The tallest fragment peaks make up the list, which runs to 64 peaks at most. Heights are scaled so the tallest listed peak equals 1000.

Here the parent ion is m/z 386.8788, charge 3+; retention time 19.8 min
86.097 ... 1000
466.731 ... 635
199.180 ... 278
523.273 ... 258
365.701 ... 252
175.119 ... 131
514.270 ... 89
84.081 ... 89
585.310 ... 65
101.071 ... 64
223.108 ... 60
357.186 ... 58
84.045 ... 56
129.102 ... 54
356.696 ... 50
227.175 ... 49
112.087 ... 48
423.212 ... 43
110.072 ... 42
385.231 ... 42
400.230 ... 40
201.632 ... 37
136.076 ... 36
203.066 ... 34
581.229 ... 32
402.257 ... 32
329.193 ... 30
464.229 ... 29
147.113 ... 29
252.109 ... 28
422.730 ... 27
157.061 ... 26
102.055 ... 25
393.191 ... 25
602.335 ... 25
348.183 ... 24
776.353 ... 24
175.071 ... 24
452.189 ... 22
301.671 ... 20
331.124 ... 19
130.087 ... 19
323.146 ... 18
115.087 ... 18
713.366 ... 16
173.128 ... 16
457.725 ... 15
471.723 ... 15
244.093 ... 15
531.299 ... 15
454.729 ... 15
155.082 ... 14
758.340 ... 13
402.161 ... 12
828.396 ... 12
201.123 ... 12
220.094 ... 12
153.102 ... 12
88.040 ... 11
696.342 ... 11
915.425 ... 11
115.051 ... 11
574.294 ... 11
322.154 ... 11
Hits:
- LLSDQAEARR (very strong, 99%)
Modified residues: none; Share of listed intensity explained: 81%; Bond coverage: 8 of 9; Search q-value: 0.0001; Order not shown by the fragments: A8-R9
Marked peaks: L/I immonium at 86.097; y8^2 at 466.731; a2 at 199.180; y9^2 at 523.273; y6^2 at 365.701; y1 at 175.119; y4-17 at 514.270; y5-17 at 585.310; Q immonium at 101.071; y6-17^2 at 357.186; E-18 immonium at 84.045; y6-18^2 at 356.696; b2 at 227.175; R-17 immonium at 112.087; y7^2 at 423.212; y3-17 at 385.231; y3^2 at 201.632; int. SD at 203.066; y3 at 402.257; E immonium at 102.055; y5 at 602.335; int. SD-28 at 175.071; y5^2 at 301.671; int. SDQ at 331.124; y6-17 at 713.366; int. LS-28 at 173.128; y8-18^2 at 457.725; int. DQ at 244.093; y4 at 531.299; int. SDQA at 402.161; int. LS at 201.123; D immonium at 88.040; y8-17 at 915.425

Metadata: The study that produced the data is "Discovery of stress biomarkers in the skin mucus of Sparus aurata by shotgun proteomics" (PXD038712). Sample species: Sparus aurata. Sample conditions: material: skin mucus; treatment: hypoxia. Cleavage enzyme: trypsin. The instrument was Q Exactive.